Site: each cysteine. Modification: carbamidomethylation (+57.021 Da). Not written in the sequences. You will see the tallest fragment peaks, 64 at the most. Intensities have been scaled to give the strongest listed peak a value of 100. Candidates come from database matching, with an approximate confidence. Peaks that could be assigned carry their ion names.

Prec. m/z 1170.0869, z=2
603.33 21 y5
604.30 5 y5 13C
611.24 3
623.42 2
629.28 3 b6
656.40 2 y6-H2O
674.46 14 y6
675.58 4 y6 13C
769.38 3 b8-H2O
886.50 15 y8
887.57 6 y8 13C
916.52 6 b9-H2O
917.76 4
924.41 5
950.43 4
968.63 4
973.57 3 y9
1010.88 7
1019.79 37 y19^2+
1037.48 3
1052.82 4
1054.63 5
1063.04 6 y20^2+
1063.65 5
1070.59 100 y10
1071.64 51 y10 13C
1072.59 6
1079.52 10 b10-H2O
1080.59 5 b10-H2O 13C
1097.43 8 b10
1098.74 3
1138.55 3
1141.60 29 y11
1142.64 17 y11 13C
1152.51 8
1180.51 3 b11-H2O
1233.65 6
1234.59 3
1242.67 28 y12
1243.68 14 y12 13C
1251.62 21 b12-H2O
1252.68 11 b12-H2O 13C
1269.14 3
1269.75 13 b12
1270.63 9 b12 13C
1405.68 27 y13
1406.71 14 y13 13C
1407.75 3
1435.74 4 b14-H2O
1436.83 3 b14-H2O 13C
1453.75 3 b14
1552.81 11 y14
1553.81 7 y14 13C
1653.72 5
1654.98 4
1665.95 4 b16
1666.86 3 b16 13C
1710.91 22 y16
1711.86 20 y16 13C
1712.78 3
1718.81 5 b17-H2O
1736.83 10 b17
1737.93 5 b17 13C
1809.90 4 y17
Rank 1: ITSPMVGTFYTAPSPDAPPYVK, firm
Modified residues: none
Monoisotopic mass: 2338.1555 Da
Intensity explained: 86%
Bonds covered: 13 of 21
Protein match: Biotin carboxyl carrier protein of acetyl-CoA carboxylase (HNR31_000173, A0A7V9Z3N1)
Taxon: Thermaerobacillus caldiproteolyticus
Observed mass: 2338.159 Da

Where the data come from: The sample derives from Thermaerobacillus caldiproteolyticus. Conditions of this sample: strain: 1A02591; material: culture supernatant (secretome); medium: casein medium (0.3% casein, 0.2% yeast extract, artificial seawater, pH 7.5); time: 12 h growth at 55°C; extract: TCA/acetone precipitated proteins, trypsin digest; genome: JAEILW000000000. For digestion, trypsin was used. Recorded with CID fragmentation (instrument: LTQ Orbitrap Elite). Fragment masses are of low resolution, good to about 0.5 m/z.